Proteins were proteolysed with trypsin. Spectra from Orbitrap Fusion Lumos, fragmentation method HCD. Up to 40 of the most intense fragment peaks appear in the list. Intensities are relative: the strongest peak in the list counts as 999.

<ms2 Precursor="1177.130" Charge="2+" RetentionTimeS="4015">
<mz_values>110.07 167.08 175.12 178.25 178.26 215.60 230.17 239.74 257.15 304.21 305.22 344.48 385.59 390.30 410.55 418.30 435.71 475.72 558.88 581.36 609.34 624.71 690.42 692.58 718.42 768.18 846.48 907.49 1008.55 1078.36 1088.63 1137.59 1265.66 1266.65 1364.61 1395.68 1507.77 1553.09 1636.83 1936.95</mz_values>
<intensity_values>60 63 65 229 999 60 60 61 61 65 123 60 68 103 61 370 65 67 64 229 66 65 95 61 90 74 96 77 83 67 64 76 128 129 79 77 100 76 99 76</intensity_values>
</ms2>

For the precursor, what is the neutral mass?
Neutral mass = 2 × (m/z − 1.00728) = 2352.245 Da.

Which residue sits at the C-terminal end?
Residue: arginine (R).

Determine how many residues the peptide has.
Residues: 17.

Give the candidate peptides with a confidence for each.
1) (+304.21)-LYHQLEQETGIQTGYLR [99%]

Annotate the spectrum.
b1+ = 418.30, b2+ = 581.36, y11+ = 1265.66, whole tag = 305.22, a1+ = 390.30, y13+ = 1507.77, b4+ = 846.48, a3+ = 690.42, b3+ = 718.42, y9+ = 1008.55, y8+ = 907.49, y10+ = 1137.59, y5+ = 609.34, y1+ = 175.12, b6+ = 1088.63, immonium H = 110.07

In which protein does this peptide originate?
Pyruvate dehydrogenase phosphatase regulatory subunit, mitochondrial (Pdpr, Q7TSQ8), residues 107 to 123.

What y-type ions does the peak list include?
y1, y5, y8, y9, y10, y11 and y13.

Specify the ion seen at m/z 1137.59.
The m/z 1137.59 peak is y10+, meaning the last 10 residues (ETGIQTGYLR), charge 1+.

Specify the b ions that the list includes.
b1, b2, b3, b4 and b6.